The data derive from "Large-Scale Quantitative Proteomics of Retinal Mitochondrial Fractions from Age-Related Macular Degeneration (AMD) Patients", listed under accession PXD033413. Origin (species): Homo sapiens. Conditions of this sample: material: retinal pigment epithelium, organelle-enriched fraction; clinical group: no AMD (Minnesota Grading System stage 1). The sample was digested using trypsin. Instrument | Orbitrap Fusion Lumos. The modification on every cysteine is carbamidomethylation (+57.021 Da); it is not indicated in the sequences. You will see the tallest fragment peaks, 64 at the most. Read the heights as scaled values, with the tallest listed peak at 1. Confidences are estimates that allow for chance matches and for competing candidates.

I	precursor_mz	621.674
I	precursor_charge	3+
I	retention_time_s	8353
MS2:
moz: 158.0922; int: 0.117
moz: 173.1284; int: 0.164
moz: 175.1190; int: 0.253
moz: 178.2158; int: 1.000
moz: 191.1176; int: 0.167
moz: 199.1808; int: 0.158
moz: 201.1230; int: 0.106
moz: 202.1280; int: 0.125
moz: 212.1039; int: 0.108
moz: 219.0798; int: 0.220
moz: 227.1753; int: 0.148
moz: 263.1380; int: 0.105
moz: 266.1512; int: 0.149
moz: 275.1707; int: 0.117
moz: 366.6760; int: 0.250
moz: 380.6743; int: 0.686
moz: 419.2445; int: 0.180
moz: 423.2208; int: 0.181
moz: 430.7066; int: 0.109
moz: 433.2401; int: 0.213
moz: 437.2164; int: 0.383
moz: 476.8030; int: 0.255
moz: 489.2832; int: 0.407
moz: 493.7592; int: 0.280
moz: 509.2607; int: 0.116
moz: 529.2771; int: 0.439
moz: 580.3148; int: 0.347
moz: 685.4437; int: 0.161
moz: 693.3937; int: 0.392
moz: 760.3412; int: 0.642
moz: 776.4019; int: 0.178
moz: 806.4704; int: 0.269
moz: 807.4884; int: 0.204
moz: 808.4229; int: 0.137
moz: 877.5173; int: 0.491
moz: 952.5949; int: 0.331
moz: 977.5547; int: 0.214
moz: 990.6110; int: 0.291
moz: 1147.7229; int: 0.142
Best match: DDAHALHLLALLFSAQK
Confidence in the match: near certain
Modifications: none
Elemental formula: C85H135N23O24
Calculated monoisotopic mass: 1862.0050 Da
Bond coverage: 8 of 16
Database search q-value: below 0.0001
Neutral mass: 1862.000 Da
Matched peaks:
275.1707	y_2
433.2401	y_4
580.3148	y_5
693.3937	y_6
806.4704	y_7
877.5173	y_8
990.6110	y_9
760.3412	b_7
380.6743	b_7++
437.2164	b_8++
493.7592	b_9++
529.2771	b_10++
199.1808	int. LL-CO
227.1753	int. LL